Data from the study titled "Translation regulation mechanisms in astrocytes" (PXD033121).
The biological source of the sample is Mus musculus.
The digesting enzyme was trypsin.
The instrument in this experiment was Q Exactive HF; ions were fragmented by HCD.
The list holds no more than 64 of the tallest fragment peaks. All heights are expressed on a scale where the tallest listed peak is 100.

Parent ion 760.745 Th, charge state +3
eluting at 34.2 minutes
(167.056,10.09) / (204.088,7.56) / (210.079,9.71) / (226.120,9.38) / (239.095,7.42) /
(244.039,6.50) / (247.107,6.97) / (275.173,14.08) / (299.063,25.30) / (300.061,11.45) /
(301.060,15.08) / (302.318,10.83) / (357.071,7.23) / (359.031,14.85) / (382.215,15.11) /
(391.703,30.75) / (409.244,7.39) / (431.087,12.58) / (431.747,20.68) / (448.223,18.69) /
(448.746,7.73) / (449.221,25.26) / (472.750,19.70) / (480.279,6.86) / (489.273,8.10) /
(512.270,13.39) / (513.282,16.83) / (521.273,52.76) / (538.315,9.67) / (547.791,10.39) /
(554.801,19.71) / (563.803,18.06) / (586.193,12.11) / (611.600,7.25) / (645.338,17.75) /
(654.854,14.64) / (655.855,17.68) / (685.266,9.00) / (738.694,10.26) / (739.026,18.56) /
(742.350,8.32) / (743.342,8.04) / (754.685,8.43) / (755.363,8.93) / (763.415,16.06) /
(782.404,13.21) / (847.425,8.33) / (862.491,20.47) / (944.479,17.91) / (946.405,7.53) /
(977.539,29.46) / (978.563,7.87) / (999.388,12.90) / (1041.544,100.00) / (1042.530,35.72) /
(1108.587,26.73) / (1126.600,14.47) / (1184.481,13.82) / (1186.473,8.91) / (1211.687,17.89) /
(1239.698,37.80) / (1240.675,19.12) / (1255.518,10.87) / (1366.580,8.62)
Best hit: [+27.9949]-GRPKAPQVYTIPPPKEQM[+15.9949]AK (speculative); or GRPK[+27.9949]APQVYTIPPPKEQM[+15.9949]AK (speculative)
Explained peaks, taking the likeliest candidate: 226.120 -> int. PQ; 382.215 -> b7^2; 409.244 -> int. TIPP; 431.747 -> b8^2; 472.750 -> y8^2; 489.273 -> y9-CH4SO^2; 512.270 -> y9-H2O^2; 513.282 -> b9^2; 521.273 -> y9^2; 538.315 -> b5; 554.801 -> b10-H2O^2; 563.803 -> b10^2; 763.415 -> b7; 847.425 -> y7; 862.491 -> b8; 944.479 -> y8; 977.539 -> y9-CH4SO; 1041.544 -> y9; 1108.587 -> b10-H2O; 1126.600 -> b10; 1211.687 -> a11; 1239.698 -> b11